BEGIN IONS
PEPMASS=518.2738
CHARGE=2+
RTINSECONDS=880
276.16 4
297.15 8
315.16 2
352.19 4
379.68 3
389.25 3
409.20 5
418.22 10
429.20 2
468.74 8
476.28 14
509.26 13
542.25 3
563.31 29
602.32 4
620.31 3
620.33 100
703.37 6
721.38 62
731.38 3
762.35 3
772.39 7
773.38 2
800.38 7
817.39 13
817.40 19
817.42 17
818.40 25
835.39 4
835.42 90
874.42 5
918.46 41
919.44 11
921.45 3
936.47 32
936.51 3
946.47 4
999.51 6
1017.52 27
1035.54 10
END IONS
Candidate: VTNTGSSITR [90%]
PTMs: none
Calculated monoisotopic mass: 1034.5356 Da
Error: -2.5 ppm
Bond coverage: 8 of 9
Neutral mass: 1034.533 Da
Residues whose order the peaks leave open: T9-R10
Matched peaks:
276.16	y2
389.25	y3
476.28	y4
563.31	y5
620.33	y6
721.38	y7
835.42	y8
418.22	y8++
936.47	y9
468.74	y9++
315.16	b3
602.32	y6-H2O
703.37	y7-H2O
352.19	y7-H2O++
817.42	y8-H2O
818.40	y8-NH3
918.46	y9-H2O
919.44	y9-NH3
297.15	b3-H2O
542.25	b6-H2O
509.26	precursor-H2O++
1035.54	precursor

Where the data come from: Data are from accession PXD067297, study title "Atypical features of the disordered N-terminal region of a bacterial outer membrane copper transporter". Species: Caulobacter vibrioides NA1000. Sample details: strain: NA1000; medium: PYE. The digestion used trypsin. Spectra from timsTOF Pro.